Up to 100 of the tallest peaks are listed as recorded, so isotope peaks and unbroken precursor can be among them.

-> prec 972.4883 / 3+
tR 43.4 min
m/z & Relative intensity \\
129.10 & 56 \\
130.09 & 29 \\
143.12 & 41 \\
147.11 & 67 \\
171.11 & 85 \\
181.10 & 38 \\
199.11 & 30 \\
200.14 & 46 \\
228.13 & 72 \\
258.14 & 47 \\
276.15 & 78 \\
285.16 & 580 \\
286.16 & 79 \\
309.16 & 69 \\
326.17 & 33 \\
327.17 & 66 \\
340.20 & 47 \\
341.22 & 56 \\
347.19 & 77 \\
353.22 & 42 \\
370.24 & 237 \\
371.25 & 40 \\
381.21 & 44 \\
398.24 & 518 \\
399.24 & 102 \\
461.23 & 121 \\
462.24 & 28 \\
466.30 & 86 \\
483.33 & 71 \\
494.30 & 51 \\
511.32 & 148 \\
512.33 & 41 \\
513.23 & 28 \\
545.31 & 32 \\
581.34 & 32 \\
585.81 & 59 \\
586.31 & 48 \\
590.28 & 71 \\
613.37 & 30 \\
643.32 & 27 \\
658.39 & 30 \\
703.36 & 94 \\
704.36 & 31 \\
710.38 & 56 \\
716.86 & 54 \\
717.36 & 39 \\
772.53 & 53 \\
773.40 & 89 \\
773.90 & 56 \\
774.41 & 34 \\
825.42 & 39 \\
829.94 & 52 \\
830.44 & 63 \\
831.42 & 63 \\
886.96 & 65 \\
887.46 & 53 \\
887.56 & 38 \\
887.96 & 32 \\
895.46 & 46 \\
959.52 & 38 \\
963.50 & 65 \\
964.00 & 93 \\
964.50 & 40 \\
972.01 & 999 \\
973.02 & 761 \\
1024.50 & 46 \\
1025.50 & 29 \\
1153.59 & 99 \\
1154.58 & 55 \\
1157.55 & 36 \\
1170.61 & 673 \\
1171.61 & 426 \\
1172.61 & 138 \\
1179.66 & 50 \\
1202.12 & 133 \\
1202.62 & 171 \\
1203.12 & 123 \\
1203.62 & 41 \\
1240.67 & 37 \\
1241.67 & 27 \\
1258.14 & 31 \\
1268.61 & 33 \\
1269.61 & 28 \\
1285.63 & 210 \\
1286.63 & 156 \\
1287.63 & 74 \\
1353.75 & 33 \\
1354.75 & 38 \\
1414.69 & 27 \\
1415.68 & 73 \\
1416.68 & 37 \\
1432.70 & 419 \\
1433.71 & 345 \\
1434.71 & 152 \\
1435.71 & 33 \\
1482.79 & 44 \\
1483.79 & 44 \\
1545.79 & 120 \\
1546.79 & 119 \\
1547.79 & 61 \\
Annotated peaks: 147.11 y1 +K; 772.53 y7; 887.56 y8 +N[Deamidated]; 1179.66 y10 +YE; 1153.59 y19^2; 1202.12 y20^2 +P; 513.23 b5; 129.10 y1-18; 130.09 y1-17; 1202.62 y20^2+i; 1203.12 y20^2+2i; 1203.62 y20^2+3i
First choice: ADPTQPVELDDTYYKYEN[Deamidated]GKITLLK, fairly high
PTMs: deamidation on N18; Formula: C132H203N29O45; Theoretical neutral mass: 2914.4488 Da; Explained intensity: 8%; Backbone bonds with an ion: 6 of 24; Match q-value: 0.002; Precursor neutral mass: 2914.443 Da

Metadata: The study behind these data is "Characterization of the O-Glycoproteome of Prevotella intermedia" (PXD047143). Taxonomy: Prevotella intermedia ATCC 25611 = DSM 20706. Recorded for this sample: strain: ATCC 25611. Peptides were generated by digestion with trypsin. MS used: Orbitrap Fusion Lumos.